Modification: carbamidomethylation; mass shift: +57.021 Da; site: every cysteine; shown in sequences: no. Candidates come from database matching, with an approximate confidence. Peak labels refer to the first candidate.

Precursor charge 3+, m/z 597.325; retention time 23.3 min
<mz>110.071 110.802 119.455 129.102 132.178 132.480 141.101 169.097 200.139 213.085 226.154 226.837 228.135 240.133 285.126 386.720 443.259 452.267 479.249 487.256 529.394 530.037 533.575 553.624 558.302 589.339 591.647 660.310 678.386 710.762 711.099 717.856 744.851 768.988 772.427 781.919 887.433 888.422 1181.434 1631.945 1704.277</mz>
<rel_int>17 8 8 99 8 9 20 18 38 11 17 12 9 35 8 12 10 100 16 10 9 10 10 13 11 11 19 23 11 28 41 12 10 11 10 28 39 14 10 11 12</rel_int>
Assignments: y8++ 452.267; b8 887.433; a2 200.139; y14++ 781.919; parent-NH3+++ 591.647; y4 479.249; y6 678.386; y5-H2O 589.339; b7 772.427; y8-H2O++ 443.259; b2 228.135
Leading candidate: NIKKACGDPKAKPSYL
ID confidence: 0.90
Modified residues: only the fixed ones; Matched intensity: 36%; Source protein: Nck-associated protein 1 (NCKAP1, Q9Y2A7); Location: 33-48; Species: Homo sapiens; Order taken from the database: N1-I2, K3-G7, P9-K10, A11-K12, P13-L16

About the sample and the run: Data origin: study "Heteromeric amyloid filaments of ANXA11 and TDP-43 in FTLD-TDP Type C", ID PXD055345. Organism: Homo sapiens. Sarkosyl-insoluble filaments were extracted from cortex of individuals with FTLD-TDP Type C and analysed by chymotryptic peptide mass spectrometry. The aim was to identify the proteins that make up the filaments, including ANXA11 together with TDP-43. Runs are STAGE-tip peptide fractions from two individuals. Sample conditions: material: prefrontal cortex, sarkosyl-insoluble filament extract; clinical group: FTLD-TDP type C; extract: sarkosyl-insoluble, chymotrypsin digest; fraction: 4. Proteins were proteolysed with chymotrypsin. These are HCD spectra acquired on Q Exactive Plus.